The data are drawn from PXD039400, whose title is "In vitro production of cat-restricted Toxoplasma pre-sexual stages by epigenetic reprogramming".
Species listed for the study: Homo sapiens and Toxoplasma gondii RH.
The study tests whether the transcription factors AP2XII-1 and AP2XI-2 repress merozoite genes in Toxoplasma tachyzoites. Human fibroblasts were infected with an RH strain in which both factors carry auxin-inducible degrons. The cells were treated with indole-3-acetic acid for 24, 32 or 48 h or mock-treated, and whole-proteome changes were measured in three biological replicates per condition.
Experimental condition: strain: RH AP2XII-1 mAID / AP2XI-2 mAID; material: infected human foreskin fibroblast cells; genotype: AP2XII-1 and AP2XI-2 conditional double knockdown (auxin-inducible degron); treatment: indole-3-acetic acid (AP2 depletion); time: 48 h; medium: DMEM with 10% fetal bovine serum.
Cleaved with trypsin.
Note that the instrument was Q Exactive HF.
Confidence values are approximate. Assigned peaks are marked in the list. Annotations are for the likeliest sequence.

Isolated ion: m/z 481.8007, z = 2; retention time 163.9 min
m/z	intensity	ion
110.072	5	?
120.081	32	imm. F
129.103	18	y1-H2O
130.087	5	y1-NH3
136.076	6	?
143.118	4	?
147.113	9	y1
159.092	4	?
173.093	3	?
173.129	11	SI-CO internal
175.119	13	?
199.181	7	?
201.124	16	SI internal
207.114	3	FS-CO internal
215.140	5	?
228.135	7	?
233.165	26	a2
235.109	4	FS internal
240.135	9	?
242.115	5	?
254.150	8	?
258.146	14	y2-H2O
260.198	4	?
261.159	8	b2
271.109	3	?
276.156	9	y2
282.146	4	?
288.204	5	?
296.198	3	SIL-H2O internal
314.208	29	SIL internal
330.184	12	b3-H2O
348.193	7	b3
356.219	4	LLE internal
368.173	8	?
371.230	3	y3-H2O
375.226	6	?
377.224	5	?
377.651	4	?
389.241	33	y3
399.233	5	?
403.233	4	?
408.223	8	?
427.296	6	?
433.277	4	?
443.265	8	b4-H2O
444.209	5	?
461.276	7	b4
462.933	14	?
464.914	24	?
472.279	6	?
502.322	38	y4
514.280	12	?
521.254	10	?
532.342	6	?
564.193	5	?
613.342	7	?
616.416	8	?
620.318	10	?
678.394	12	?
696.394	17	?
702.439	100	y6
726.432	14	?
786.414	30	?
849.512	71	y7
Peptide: IFSILLEK, 99%
Monoisotopic mass: 961.5848 Da | Bond coverage: 7 of 7 | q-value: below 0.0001 | Stretches of unproven order: none